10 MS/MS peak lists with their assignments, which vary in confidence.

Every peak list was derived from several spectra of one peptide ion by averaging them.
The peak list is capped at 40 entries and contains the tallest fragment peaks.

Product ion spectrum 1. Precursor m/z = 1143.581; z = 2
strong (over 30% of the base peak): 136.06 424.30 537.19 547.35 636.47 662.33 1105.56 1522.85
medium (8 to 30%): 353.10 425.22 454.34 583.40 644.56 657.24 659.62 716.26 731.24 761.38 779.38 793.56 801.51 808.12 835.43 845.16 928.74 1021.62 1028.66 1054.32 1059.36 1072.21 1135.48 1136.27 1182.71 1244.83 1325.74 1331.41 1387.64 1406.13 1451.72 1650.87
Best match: Q(pyro)VAAALVQAGNVAEGYVN(deam)GMLAR (prob. 0.90)
Mods: cyclisation to pyroglutamate on Q1 and deamidation on N18
Theoretical neutral mass: 2285.1474 Da
Explained intensity: 50%
Peak assignments: 424.30 = b5 | 537.19 = b6 | 547.35 = y5 | 636.47 = b7 | 1522.85 = y15 | 662.33 = y6 | 1105.56 = b12 | 136.06 = imm Y | 425.22 = b5 M+1 | 835.43 = b9 | 1451.72 = y14 | 1135.48 = precursor-NH3++ | 353.10 = b4 | 1650.87 = y16 | 761.38 = y7

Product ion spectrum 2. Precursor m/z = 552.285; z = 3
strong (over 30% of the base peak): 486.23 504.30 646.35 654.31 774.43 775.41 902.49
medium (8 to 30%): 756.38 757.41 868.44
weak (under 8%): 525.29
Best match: LEDQPAVQQAATEVR (prob. 0.90)
Mods: none
Theoretical neutral mass: 1653.8322 Da
Explained intensity: 96%
Peak assignments: 646.35 = y6 | 774.43 = y7 | 504.30 = y4 | 654.31 = b6 | 486.23 = b4 | 902.49 = y8 | 775.41 = y7 M+1 | 757.41 = y7-NH3 | 756.38 = y7-H2O

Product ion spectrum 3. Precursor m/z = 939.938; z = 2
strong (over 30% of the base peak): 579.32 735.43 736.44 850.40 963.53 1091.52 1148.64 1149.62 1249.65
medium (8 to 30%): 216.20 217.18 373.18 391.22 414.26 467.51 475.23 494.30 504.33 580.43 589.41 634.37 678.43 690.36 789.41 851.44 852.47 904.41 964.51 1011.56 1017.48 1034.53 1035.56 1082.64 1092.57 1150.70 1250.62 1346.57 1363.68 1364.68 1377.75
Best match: MIQEQTMLN(deam)VADNSGAR (prob. 0.99)
Mods: deamidation on N9
Theoretical neutral mass: 1877.8611 Da
Explained intensity: 30%
Peak assignments: 1148.64 = y11 | 1149.62 = y11 M+1 | 1249.65 = y12 | 789.41 = y8 | 1250.62 = y12 M+1 | 904.41 = y9 | 504.33 = y5 | 1017.48 = y10 | 1377.75 = y13 | 690.36 = y7 | 373.18 = b3

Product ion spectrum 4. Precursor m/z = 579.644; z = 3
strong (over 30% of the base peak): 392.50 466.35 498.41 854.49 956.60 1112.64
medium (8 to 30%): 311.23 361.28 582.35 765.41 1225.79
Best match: ATPDQLGVTAVDAHTLK (prob. 0.90)
Mods: none
Theoretical neutral mass: 1735.9105 Da
Explained intensity: 44%
Peak assignments: 854.49 = y8 | 498.41 = y4 | 765.41 = y7-H2O or b8-NH3 | 361.28 = y3

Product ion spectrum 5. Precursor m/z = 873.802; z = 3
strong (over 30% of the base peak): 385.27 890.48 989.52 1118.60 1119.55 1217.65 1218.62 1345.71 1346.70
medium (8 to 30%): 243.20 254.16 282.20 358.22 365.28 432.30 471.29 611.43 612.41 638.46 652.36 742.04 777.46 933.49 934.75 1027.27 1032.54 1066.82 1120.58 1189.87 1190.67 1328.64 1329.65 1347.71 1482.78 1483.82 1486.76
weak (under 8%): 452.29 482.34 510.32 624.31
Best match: LKDLPAITLDGHQVEVC(cam)ANIGTVR (prob. 0.99)
Mods: carbamidomethylation on C17
Theoretical neutral mass: 2618.3850 Da
Explained intensity: 68%
Peak assignments: 1118.60 = y10 | 1217.65 = y11 | 1218.62 = y11 M+1 | 890.48 = y8 | 1345.71 = y12 | 1119.55 = y10 M+1 | 1346.70 = y12 M+1 | 989.52 = y9 | 934.75 = y17++ | 1066.82 = y20-H2O++ | 432.30 = y4 | 1189.87 = y22++ | 1328.64 = y12-NH3 | 1482.78 = y13 | 358.22 = y3-NH3 | 1329.65 = y12-NH3 M+1 | 1483.82 = y13 M+1 | 1027.27 = y19++ | 742.04 = y13++ | 638.46 = b6 | 452.29 = b4-H2O

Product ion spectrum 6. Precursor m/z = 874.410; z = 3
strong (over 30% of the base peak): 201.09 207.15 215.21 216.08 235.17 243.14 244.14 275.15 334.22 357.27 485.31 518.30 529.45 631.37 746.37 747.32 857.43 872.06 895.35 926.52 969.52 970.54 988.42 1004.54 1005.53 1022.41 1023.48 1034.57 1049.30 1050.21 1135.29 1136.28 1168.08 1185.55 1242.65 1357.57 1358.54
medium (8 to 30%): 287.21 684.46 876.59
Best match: AYVTGGVNQNIFN(deam)GYFEDLNEAGK (prob. 0.75) or AYVTGGVNQN(deam)IFNGYFEDLNEAGK (prob. 0.05) or AYVTGGVN(deam)QNIFNGYFEDLNEAGK (prob. 0.05)
These differ only in where the modification sits.
Peak assignments, assuming the first: 235.17 = b2 | 207.15 = a2 | 1357.57 = y12 | 746.37 = y7 | 518.30 = y5 | 1022.41 = y9 | 631.37 = y6 | 1023.48 = y9 M+1 | 1358.54 = y12 M+1 | 275.15 = y3 | 1242.65 = y11 | 334.22 = b3 | 1004.54 = b10 | 1185.55 = y10

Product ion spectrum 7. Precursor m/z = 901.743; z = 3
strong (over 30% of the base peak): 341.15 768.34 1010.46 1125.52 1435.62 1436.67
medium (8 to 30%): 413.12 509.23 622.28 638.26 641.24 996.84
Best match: GDEAQPNEEGLKFYDDMFDELLK (prob. 0.60)
Peak assignments: 1435.62 = y11 | 1436.67 = y11 M+1 | 1010.46 = y8 | 1125.52 = y9 | 996.84 = y16++

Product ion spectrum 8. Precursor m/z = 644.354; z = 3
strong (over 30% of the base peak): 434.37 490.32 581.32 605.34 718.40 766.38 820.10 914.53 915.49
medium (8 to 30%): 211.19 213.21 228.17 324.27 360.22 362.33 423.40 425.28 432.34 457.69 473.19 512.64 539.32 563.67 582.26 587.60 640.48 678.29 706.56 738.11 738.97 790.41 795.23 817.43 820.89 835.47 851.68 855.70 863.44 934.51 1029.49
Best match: LVFITDTVQPVIN(deam)QGGTK (prob. 0.99)
Mods: deamidation on N13
Theoretical neutral mass: 1930.0411 Da
Explained intensity: 38%
Peak assignments: 914.53 = y9 | 605.34 = y6 | 718.40 = y7 | 915.49 = y9 M+1 | 490.32 = y5 | 213.21 = b2 | 362.33 = y4 | 790.41 = b7 | 817.43 = y8 | 473.19 = b4 or y5-NH3 | 457.69 = y9++ | 360.22 = b3

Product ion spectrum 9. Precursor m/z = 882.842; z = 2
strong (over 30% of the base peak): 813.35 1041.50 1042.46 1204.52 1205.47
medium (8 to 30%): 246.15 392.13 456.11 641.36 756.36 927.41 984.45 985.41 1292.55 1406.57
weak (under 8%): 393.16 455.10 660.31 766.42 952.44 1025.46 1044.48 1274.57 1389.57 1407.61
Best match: GN(deam)GENSYGGN(deam)GDMTYAR (prob. 0.90) or GNGEN(deam)SYGGN(deam)GDMTYAR (prob. 0.10)
These differ only in where the modification sits.
Mods: deamidation on N2 and deamidation on N10
Theoretical neutral mass: 1763.6693 Da
Explained intensity: 71%
Peak assignments, assuming the first: 1042.46 = y10 | 1205.47 = y11 | 813.35 = y7 | 641.36 = y5 | 1406.57 = y13 | 985.41 = y9 | 1292.55 = y12 | 246.15 = y2 | 392.13 = y3-NH3 | 756.36 = y6 | 456.11 = b5-NH3 | 1407.61 = y13 M+1 | 1389.57 = y13-NH3 | 1274.57 = y12-H2O | 1025.46 = y10-NH3 | 393.16 = y3-NH3 M+1 | 952.44 = b10 | 455.10 = b5-H2O

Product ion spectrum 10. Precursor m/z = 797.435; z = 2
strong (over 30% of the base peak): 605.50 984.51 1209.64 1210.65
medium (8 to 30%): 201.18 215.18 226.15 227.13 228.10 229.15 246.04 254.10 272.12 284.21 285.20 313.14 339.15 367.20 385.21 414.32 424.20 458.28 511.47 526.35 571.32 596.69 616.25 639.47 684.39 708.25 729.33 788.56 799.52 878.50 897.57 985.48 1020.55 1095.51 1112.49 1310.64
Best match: LGLTPQSVNIFGGYK (prob. 0.99)
Mods: none
Theoretical neutral mass: 1592.8562 Da
Explained intensity: 59%
Peak assignments: 1209.64 = y11 | 1210.65 = y11 M+1 | 984.51 = y9 | 605.50 = y11++ | 571.32 = y5 | 284.21 = b3 | 367.20 = y3 or b4-H2O | 424.20 = y4 | 985.48 = y9 M+1 | 1112.49 = y10 | 897.57 = y8 | 684.39 = y6 | 385.21 = b4 | 1095.51 = y10-NH3 | 788.56 = precursor-H2O++ | 1310.64 = y12

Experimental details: The sample was sourced from Escherichia coli. Fragmentation type: HCD. Low-resolution MS/MS; allow 0.5 m/z on fragment masses.